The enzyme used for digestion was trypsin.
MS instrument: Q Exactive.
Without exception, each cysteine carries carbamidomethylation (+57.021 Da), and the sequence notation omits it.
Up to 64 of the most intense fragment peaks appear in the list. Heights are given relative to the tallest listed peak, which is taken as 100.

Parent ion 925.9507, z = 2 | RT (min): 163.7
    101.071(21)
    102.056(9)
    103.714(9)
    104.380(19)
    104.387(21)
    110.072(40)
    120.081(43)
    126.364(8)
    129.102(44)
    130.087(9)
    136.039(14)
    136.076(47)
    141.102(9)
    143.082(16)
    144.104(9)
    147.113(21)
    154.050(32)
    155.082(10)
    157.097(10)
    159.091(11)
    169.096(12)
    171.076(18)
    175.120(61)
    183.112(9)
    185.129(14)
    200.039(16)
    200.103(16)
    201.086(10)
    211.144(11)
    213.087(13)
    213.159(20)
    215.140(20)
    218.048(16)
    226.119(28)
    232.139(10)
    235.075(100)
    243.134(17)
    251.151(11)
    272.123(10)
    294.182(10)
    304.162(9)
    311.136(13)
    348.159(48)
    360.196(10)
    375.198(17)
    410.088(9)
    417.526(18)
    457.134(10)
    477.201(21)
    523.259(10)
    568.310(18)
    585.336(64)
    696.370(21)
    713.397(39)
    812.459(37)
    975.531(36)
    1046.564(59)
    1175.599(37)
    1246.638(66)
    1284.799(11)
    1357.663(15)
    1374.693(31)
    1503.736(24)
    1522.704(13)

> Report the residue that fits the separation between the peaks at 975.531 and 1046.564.
The residue matching the gap of 71.033 is alanine (A), residue mass 71.037.

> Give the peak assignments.
235.075 b2, 1246.638 y11, 585.336 y5, 175.120 y1, 1046.564 y9, 348.159 b3, 136.076 Y immonium, 713.397 y6, 812.459 y7, 1175.599 y10, 975.531 y8, 1374.693 y12, 226.119 int. QP, 1503.736 y13, 101.071 Q immonium, 477.201 b4, 696.370 y6-NH3, 215.140 int. LE-CO, 568.310 y5-NH3, 171.076 b2-CH4SO, 375.198 y3, 243.134 int. LE, 200.103 int. QA, 1357.663 y12-NH3, 185.129 int. IA, 211.144 int. PI, 272.123 int. AEA, 201.086 int. AE, 102.056 E immonium, 304.162 y2

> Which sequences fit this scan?
SM[Oxidation]LEQAEAYVQPIAER - near certain, 99%

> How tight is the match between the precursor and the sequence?
m/z calculated: 925.9513. Resulting error: -0.6 ppm.